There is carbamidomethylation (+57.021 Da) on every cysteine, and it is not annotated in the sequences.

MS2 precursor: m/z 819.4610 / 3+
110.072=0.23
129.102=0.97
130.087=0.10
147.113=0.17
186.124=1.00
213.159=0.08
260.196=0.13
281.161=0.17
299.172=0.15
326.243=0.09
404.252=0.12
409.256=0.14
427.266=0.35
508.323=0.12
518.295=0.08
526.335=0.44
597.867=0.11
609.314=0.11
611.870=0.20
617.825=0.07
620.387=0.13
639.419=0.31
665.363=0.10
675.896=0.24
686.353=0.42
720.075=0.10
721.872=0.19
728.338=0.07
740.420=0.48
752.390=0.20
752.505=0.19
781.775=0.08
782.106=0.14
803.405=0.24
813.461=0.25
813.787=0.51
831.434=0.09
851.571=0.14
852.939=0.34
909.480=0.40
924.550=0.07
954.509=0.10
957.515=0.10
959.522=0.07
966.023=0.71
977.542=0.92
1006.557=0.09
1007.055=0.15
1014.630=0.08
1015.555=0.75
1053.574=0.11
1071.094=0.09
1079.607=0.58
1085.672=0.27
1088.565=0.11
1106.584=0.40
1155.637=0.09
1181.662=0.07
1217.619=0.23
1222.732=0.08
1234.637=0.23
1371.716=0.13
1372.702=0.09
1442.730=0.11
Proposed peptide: [Acetyl]-AGKKVLIVYAHQEPKSFNGSLK
Estimated probability: 99%
Also possible: -
PTMs: acetylation on the N-terminus; Theoretical neutral mass: 2455.3587 Da; Share of listed intensity explained: 94%; Backbone bonds with an ion: 18 of 21; Source protein: Ribosyldihydronicotinamide dehydrogenase [quinone] (NQO2, P16083); Residues: 2-23; Organism: Homo sapiens; Observed mass: 2455.361 Da
Matched peaks: imm(H) (110.072), y(1)-H2O (129.102), y(1)-NH3 (130.087), y(1) (147.113), internal GK (186.124), internal VL (213.159), y(2) (260.196), b(3)-H2O (281.161), b(3) (299.172), internal VLI (326.243), y(4) (404.252), b(4)-H2O (409.256), b(4) (427.266), b(5)-H2O (508.323), y(5) (518.295), b(5) (526.335), y(11)-NH3^2 (609.314), b(11)^2 (611.870), y(11)^2 (617.825), b(6) (639.419), y(6) (665.363), b(12)^2 (675.896), y(12)^2 (686.353), y(19)^3 (720.075), y(13)^2 (721.872), b(13)^2 (740.420), y(7) (752.390), b(7) (752.505), y(21)^3 (781.775), y(21)^3 M+1 (782.106), y(14)^2 (803.405), p-H2O^3 (813.461), p-NH3^3 (813.787), b(8) (851.571), y(15)^2 (852.939), y(16)^2 (909.480), y(17)-NH3^2 (957.515), y(9)-H2O (959.522), y(17)^2 (966.023), y(9) (977.542), y(18)-H2O^2 (1006.557), y(18)-NH3^2 (1007.055), b(9) (1014.630), y(18)^2 (1015.555), y(19)-NH3^2 (1071.094), y(19)^2 (1079.607), b(10) (1085.672), y(10)-H2O (1088.565), y(10) (1106.584), b(21)^2 (1155.637), y(11)-NH3 (1217.619), b(11) (1222.732), y(11) (1234.637), y(13) (1442.730)

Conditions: The sample comes from Homo sapiens. Proteolytic enzyme: trypsin. Method used for fragmentation: HCD.